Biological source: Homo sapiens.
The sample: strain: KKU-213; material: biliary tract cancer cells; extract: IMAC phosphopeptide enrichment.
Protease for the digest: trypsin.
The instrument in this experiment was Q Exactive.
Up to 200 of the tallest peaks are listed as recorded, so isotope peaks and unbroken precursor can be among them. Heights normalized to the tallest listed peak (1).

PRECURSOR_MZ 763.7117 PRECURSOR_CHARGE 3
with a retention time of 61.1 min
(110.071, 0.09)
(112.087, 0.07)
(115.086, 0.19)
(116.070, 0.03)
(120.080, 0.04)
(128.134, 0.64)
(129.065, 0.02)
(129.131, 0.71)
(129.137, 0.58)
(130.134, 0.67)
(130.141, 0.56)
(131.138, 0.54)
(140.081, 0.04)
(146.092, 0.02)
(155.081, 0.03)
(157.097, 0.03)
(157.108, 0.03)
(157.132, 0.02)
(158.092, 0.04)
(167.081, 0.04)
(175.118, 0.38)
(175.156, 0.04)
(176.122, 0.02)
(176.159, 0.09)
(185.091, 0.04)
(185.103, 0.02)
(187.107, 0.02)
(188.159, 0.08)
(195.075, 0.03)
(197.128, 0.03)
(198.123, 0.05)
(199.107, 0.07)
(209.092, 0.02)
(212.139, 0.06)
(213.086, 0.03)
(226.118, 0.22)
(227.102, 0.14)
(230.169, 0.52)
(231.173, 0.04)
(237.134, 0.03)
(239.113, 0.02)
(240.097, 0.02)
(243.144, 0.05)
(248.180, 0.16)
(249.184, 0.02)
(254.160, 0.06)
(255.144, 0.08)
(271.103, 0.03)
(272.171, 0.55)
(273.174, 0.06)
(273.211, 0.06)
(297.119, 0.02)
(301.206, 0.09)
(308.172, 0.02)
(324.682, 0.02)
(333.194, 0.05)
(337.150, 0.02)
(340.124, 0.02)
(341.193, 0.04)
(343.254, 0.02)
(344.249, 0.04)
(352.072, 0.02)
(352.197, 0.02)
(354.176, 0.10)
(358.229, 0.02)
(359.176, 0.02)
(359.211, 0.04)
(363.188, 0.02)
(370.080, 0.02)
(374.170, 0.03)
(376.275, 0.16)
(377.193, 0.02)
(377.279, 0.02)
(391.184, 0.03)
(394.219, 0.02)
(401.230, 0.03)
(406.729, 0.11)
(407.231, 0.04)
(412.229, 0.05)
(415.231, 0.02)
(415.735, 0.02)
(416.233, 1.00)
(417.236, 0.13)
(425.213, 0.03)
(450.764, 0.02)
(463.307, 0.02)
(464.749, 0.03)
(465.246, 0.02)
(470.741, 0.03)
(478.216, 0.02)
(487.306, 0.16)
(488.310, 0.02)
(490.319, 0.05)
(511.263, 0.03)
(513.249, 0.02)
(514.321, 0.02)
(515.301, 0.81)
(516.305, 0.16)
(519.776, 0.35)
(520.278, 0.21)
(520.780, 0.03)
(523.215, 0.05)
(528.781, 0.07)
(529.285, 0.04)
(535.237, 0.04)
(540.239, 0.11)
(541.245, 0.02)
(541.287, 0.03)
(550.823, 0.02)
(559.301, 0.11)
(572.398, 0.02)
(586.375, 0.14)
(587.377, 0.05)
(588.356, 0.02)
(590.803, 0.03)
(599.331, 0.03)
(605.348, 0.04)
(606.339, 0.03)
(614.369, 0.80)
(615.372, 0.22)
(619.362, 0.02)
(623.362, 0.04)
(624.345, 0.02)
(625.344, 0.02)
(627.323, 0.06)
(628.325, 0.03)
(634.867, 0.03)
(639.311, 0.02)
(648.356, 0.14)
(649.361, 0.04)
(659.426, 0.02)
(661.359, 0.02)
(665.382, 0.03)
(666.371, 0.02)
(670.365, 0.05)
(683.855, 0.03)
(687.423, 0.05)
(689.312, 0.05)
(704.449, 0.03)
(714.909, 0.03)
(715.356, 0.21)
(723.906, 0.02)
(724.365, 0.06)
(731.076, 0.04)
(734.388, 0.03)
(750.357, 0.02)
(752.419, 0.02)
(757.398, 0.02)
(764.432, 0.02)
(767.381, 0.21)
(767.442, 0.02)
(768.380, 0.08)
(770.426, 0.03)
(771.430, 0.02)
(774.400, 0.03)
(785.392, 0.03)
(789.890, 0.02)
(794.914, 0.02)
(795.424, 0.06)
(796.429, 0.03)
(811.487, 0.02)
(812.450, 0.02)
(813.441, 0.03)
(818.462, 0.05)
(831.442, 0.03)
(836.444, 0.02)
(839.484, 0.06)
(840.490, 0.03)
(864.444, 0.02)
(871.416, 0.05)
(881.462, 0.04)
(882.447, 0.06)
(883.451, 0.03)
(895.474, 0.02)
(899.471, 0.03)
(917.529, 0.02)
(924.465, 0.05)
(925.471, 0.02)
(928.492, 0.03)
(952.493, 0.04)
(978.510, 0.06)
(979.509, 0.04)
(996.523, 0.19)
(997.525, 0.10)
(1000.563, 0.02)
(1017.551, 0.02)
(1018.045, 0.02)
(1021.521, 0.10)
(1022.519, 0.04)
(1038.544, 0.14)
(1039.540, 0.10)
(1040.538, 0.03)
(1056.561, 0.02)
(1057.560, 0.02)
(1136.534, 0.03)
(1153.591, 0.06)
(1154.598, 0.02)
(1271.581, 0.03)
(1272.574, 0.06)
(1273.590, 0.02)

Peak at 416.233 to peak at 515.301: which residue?
Peak-to-peak difference 99.068; matches valine (V), residue mass 99.068.

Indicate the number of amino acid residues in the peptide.
It has 18 residues.

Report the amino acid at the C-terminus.
Arginine, written R.

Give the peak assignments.
b2 (416.233), b3 (515.301), b4 (614.369), reporter (129.131), reporter (130.134), reporter (128.134), reporter (129.137), reporter (130.141), y2 (272.171), reporter (131.138), tag ion (230.169), y1 (175.118), y9-H3PO4^2+ (519.776), b4 isotope (615.372), int. PQ (226.118), y9-H3PO4^2+ isotope (520.278), b3 isotope (516.305), a3 (487.306), a4 (586.375), int. PE (227.102), y9-H3PO4 (1038.544), b2 isotope (417.236), y7-H3PO4^2+ (406.729), int. PQQAD (540.239), int. PQQ (354.176), y9-H3PO4 isotope (1039.540), b1 (301.206), y2-NH3 (255.144), int. PE-CO (199.107), Imm-R-NH3 (112.087), y2 isotope (273.174), int. PEFPR (627.323), b9 (1153.591), y2-H2O (254.160), a1 (273.211), b6 (839.484), int. PQ-CO (198.123), y6-H3PO4^2+ (333.194), a4 isotope (587.377), y4-H3PO4 (412.229), Imm-F (120.080), y7-H3PO4^2+ isotope (407.231), y1-NH3 (158.092), b14-H2O^2+ (881.462), tag ion isotope (231.173), int. DP-CO (185.091), y3-H3PO4 (341.193), y9-H3PO4 2nd isotope (1040.538), y6-H3PO4 (665.382), int. PEF (374.170), int. PQQA (425.213), int. DP (213.086), y1-H2O (157.108), b6 isotope (840.490), int. FPR (401.230), int. VP (197.128), int. PEFPR isotope (628.325), y9-H3PO4^2+ 2nd isotope (520.780), int. PE-H2O (209.092), b9 isotope (1154.598), a3 isotope (488.310), y7-H3PO4 (812.450), int. PQQAD isotope (541.245), y1 isotope (176.122), a6 (811.487)

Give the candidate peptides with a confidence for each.
[TMT6plex]-ADVVPQQADPEFPRAS[Phospho]PR
Confidence: 99%

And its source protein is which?
Calmodulin-regulated spectrin-associated protein 1 (CAMSAP1, Q5T5Y3), residues 548 to 565.